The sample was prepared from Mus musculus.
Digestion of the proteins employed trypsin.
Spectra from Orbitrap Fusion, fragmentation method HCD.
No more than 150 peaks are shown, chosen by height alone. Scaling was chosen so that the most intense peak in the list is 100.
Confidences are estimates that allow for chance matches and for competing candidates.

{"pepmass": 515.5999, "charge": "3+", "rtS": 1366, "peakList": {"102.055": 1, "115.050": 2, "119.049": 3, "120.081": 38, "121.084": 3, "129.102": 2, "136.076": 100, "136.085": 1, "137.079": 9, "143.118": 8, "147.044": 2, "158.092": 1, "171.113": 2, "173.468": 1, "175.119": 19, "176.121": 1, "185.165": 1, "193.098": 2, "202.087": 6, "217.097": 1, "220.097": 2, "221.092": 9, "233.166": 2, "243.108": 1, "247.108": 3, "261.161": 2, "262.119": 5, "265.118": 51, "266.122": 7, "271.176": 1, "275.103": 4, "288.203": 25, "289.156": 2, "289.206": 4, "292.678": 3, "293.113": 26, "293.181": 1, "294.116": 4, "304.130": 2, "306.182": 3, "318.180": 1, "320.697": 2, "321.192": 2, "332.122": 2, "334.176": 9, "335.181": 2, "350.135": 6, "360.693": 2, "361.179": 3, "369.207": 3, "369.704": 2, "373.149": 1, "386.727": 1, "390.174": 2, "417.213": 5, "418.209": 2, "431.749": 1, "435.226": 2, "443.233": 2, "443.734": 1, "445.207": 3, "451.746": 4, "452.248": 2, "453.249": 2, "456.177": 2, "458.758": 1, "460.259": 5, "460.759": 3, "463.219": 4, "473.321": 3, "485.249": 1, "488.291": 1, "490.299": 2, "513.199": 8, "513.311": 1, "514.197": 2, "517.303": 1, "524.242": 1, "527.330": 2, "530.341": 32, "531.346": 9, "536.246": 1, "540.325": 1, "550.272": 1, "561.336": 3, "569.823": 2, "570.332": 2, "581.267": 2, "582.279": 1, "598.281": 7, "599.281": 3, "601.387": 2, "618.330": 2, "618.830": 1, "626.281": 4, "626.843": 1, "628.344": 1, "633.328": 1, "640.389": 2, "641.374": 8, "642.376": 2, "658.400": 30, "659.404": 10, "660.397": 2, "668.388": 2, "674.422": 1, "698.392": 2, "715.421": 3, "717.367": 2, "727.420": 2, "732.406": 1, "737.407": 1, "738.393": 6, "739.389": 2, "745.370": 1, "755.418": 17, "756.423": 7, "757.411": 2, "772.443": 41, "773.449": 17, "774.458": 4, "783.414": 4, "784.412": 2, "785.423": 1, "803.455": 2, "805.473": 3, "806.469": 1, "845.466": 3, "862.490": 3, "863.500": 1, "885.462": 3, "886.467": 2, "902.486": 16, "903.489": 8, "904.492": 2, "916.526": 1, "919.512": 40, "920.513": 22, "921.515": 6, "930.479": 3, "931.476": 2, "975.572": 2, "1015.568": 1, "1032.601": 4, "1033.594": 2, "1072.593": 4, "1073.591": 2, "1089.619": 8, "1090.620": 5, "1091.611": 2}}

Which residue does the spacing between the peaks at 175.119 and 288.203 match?
Difference 113.084, in line with leucine or isoleucine (L/I) (residue mass 113.084).

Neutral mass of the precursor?
In daltons, 1543.778, from (m/z − 1.00728) × 3.

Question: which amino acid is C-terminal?
Arginine (R)

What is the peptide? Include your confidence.
1) YEYGIFNQK(+114.04)IR (0.99)

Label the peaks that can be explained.
immonium E = 102.055 | immonium F = 120.081 | immonium F isotope = 121.084 | immonium Y = 136.076 | immonium Y isotope = 137.079 | internal GI-CO = 143.118 | y1-NH3+ = 158.092 | internal GI = 171.113 | y1+ = 175.119 | y1+ isotope = 176.121 | internal YG-CO = 193.098 | internal YG = 221.092 | internal IF-CO = 233.166 | internal NQ = 243.108 | internal IF = 261.161 | internal FN = 262.119 | a2+ = 265.118 | a2+ isotope = 266.122 | y2-NH3+ = 271.176 | b2-H2O+ = 275.103 | y2+ = 288.203 | y2+ isotope = 289.206 | b2+ = 293.113 | b2+ isotope = 294.116 | internal GIF = 318.180 | y4-NH3++ = 321.192 | internal EYG-H2O = 332.122 | internal YGI = 334.176 | internal YGI isotope = 335.181 | internal EYG = 350.135 | y5++ = 386.727 | internal FNQ = 390.174 | y6-NH3++ = 451.746 | y6-NH3++ isotope = 452.248 | b3+ = 456.177 | y6++ = 460.259 | y6++ isotope = 460.759 | internal EYGI = 463.219 | internal NQK(+114.04) = 485.249 | b4+ = 513.199 | y3-NH3+ = 513.311 | b4+ isotope = 514.197 | y3+ = 530.341 | y3+ isotope = 531.346 | y9-NH3++ = 618.330 | y9-NH3++ isotope = 618.830 | b5+ = 626.281 | y9++ = 626.843 | y4-H2O+ = 640.389 | y4-NH3+ = 641.374 | y4-NH3+ isotope = 642.376 | y4+ = 658.400 | y4+ isotope = 659.404 | y5-NH3+ = 755.418 | y5-NH3+ isotope = 756.423 | y5+ = 772.443 | y5+ isotope = 773.449 | y5+ 2nd isotope = 774.458 | y6-NH3+ = 902.486 | y6-NH3+ isotope = 903.489 | y6-NH3+ 2nd isotope = 904.492 | y6+ = 919.512 | y6+ isotope = 920.513 | y6+ 2nd isotope = 921.515 | y7-NH3+ = 1015.568 | y7+ = 1032.601 | y8-NH3+ = 1072.593 | y8-NH3+ isotope = 1073.591 | y8+ = 1089.619 | y8+ isotope = 1090.620

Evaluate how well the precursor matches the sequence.
The mass error is -0.3 ppm, as the calculated m/z is 515.6001.

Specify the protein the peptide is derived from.
Glycogen phosphorylase, liver form (Pygl, Q9ET01), residues 162 to 172.

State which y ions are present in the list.
y1, y2, y3, y4, y5, y6, y7, y8 and y9.